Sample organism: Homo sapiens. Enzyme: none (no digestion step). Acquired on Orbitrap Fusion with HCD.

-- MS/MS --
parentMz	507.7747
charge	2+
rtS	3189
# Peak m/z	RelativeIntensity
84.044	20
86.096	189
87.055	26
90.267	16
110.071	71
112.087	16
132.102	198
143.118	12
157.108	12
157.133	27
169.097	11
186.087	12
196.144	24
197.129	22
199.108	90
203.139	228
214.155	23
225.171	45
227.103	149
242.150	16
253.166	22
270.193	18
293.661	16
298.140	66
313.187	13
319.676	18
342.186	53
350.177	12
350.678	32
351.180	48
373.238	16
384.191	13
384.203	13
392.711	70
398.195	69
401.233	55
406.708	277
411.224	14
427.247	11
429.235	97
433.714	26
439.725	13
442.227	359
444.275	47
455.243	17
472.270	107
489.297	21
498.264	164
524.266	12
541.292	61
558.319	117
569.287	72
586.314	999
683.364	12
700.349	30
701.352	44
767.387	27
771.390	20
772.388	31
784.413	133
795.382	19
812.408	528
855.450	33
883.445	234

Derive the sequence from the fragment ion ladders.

Neutral mass 1013.535 Da (precursor m/z 507.7747, 2+).

We read the y series from the C-terminus, starting from water plus a proton (19.018):
y1 132.102: +113.084 = L/I
y2 203.139: +71.037 = A
y4 429.235: +226.096 = perhaps E + P (order unknown)
Step from the final y ion to the whole peptide (MH+): 585.31 = a stretch of undetermined residues

Take a proton (1.007) as the start and read the b series from the N-terminus:
b2 270.193: +269.186 = perhaps L/I + R (order unknown)
b3 401.233: +131.040 = M
b4 472.270: +71.037 = A
b5 586.314: +114.044 = N
b6 683.364: +97.050 = P
b7 812.408: +129.044 = E
b8 883.445: +71.037 = A
Taking water and the last b ion from MH+ leaves 113.09 = L/I

From these steps alone: [269.186]MANPEAL. Mass does not tell L from I, so L stands for either.

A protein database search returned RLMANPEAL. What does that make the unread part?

RL accounts for the 269.186 gap (calc. 269.185).
Its calculated mass is 1013.533 Da, and the precursor gives 1013.535.

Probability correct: 0.99
Peaks accounted for: 84.04 imm. E-H2O, 86.10 imm. L/I, 87.06 imm. N, 112.09 imm. R-NH3, 132.10 y1, 186.09 internal AN, 199.11 internal PE-CO, 203.14 y2, 227.10 internal PE, 253.17 b2-NH3, 270.19 b2, 293.66 b5(2+), 298.14 internal PEA, 342.19 b6(2+), 373.24 a3, 384.20 b3-NH3, 398.20 b7-NH3(2+), 401.23 b3, 406.71 b7(2+), 411.22 y4-H2O, 429.24 y4, 433.71 b8-NH3(2+), 442.23 b8(2+), 444.28 a4, 455.24 b4-NH3, 472.27 b4, 558.32 a5, 569.29 b5-NH3, 586.31 b5, 683.36 b6, 784.41 a7, 795.38 b7-NH3, 812.41 b7, 855.45 a8, 883.45 b8